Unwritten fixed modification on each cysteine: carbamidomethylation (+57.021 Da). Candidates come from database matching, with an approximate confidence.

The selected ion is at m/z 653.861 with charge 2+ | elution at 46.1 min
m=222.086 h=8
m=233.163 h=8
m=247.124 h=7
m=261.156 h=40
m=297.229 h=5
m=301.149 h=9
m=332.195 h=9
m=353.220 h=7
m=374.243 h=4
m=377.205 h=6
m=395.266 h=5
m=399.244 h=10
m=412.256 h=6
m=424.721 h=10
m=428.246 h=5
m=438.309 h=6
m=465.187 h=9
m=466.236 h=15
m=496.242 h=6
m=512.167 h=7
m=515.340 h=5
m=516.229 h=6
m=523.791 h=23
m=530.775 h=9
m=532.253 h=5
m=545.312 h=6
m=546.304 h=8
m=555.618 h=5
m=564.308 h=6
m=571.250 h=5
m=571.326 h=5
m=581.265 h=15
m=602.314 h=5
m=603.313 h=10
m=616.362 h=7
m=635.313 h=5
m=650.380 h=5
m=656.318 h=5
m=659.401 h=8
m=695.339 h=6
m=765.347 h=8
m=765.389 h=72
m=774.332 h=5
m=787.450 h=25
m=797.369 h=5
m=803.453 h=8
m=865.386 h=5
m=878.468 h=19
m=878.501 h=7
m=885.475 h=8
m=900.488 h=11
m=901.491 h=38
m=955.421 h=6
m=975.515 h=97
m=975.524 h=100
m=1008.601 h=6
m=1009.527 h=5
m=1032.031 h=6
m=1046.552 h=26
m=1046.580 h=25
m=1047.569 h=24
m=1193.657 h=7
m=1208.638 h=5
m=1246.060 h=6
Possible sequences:
* LFAPLIADYQR (confidence 0.50)
* LFAPIIADYQR (confidence 0.50)
Leucine and isoleucine cannot be told apart here.
Measured neutral mass: 1305.707 Da
Explained peaks, taking the likeliest candidate:
m/z 975.524: y8
m/z 765.389: y6
m/z 261.156: b2
m/z 1046.552: y9
m/z 523.791: y9 2+
m/z 878.468: y7
m/z 466.236: y3
m/z 581.265: y4
m/z 332.195: b3
m/z 233.163: a2
m/z 395.266: int(APLI)

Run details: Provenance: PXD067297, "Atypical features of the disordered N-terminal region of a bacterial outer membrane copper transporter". The analysed material came from Caulobacter vibrioides NA1000. Cleavage enzyme: trypsin. The instrument in this experiment was timsTOF Pro.